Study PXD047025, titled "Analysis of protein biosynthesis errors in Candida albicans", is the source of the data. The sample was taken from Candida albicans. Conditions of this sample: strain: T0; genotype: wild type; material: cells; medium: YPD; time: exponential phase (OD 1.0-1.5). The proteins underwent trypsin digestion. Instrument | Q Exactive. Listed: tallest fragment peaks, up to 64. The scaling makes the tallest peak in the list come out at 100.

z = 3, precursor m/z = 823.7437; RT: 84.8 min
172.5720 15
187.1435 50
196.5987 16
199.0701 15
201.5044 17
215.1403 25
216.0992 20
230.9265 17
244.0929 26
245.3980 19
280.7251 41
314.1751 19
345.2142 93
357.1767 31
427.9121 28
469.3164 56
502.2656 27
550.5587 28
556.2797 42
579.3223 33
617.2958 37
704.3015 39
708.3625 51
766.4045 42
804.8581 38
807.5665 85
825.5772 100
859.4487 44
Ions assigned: [(345.2142, "y3+ +PTK"), (579.3223, "y5+ +SF"), (708.3625, "y6+ +E"), (244.0929, "b2+ +NE"), (357.1767, "b3+ +L"), (556.2797, "b5+ +QA"), (766.4045, "b7+ +PI"), (216.0992, "a2+"), (502.2656, "PIYQ internal"), (617.2958, "PIYQD internal")]
First choice: NELQAPIYQDSIEFIESFPTK
P(correct): 90%
Competing matches: none close
Calculated monoisotopic mass: 2468.2111 Da | Matched intensity: 38% | Protein: Enolase-phosphatase E1 (UTR4, Q5AM80) | Position in protein: 113-133 | Protein's organism: Candida albicans | Observed mass: 2468.209 Da | Residues the ladder does not order: N1-E2, Q4-A5, P6-I7, Y8-I15, S17-F18, P19-K21